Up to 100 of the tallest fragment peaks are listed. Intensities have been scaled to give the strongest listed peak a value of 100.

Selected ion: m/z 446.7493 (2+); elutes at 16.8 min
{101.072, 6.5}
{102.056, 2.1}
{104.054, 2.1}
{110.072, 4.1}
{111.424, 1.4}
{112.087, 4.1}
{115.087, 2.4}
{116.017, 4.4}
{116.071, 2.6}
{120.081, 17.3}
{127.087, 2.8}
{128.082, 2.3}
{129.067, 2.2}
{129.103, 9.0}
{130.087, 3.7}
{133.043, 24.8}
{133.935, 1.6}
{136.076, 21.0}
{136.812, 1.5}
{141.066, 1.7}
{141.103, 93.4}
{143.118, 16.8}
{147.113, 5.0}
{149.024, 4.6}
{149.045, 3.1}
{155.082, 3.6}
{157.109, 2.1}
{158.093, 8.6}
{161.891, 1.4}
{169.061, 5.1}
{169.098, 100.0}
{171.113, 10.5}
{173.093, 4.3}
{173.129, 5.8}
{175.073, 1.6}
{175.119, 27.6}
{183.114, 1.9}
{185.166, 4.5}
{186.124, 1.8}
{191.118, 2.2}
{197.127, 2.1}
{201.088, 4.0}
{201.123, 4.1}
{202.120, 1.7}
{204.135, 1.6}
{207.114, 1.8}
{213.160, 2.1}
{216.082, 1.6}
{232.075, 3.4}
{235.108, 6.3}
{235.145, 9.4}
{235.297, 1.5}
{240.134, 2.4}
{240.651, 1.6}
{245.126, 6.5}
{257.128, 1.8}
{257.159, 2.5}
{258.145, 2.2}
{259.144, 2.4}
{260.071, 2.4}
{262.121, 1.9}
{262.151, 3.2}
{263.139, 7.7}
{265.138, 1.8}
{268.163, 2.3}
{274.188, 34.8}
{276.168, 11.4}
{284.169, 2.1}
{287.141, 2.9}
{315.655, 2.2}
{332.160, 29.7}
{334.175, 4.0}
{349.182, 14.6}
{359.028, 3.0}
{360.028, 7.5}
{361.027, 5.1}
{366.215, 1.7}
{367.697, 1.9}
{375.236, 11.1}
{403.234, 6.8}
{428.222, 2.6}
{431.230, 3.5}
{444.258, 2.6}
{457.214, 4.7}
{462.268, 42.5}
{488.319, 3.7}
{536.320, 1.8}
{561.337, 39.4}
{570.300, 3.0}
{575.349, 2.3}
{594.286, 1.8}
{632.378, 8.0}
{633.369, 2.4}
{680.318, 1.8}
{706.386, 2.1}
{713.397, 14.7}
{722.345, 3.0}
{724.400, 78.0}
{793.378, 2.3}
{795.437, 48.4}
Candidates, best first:
1. PAYVLSSR | very high, 99%
Modified residues: none
Chemical formula: C40H65N11O12
Calculated monoisotopic mass: 891.4814 Da
Precursor mass error: +2.9 ppm
Bond coverage: 7 of 7
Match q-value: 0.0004
Protein: creatine kinase (ckm1, B5DGN9)
Termini: one end was not made by the enzyme
Order not shown by the fragments: none
Peaks accounted for:
ion	m/z
imm. R-17	112.087
imm. Y	136.076
a2	141.103
y1-18	157.109
y1-17	158.093
b2	169.098
internal-LS-28	173.129
internal-SS	175.073
y1	175.119
internal-LS-18	183.114
internal-VL-28	185.166
internal-LS	201.123
internal-AY-28	207.114
internal-VL	213.160
internal-AY	235.108
internal-YV-28	235.145
y2-17	245.126
y2	262.151
internal-YV	263.139
b3	332.160
internal-AYV	334.175
y3	349.182
a4	403.234
b4	431.230
y4-18	444.258
y4	462.268
y5	561.337
y6-18	706.386
y6	724.400
y7	795.437

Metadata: Organism: Salmo salar. The sample: material: blood serum. Protein cleavage by trypsin. Precursors were fragmented using HCD; instrument: Q Exactive.